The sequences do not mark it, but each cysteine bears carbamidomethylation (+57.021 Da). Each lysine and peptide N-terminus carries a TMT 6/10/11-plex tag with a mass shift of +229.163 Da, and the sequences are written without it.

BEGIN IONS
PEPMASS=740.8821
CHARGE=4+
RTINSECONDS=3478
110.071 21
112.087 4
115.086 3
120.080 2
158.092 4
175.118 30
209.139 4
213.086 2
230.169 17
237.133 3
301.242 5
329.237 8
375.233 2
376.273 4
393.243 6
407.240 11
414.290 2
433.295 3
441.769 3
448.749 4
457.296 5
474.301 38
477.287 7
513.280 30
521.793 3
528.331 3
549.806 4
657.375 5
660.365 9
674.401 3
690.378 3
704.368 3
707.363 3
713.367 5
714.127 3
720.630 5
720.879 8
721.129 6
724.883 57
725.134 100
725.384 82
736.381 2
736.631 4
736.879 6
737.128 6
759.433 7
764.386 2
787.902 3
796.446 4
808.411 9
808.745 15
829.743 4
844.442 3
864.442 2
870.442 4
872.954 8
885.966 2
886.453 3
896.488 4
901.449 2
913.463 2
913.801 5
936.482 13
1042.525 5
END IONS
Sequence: no reliable match
Precursor neutral mass: 2959.499 Da

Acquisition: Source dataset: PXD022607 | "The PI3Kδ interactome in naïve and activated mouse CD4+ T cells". Species of origin: Mus musculus. Recorded for this sample: material: CD4+ T cell blasts; extract: streptavidin affinity purification; mixed: p110δ-AviTag vs control pull-down, unstimulated vs TCR-stimulated. Proteins were subjected to digestion with trypsin. The fragmentation method was HCD, and the measurements were made on Q Exactive Plus.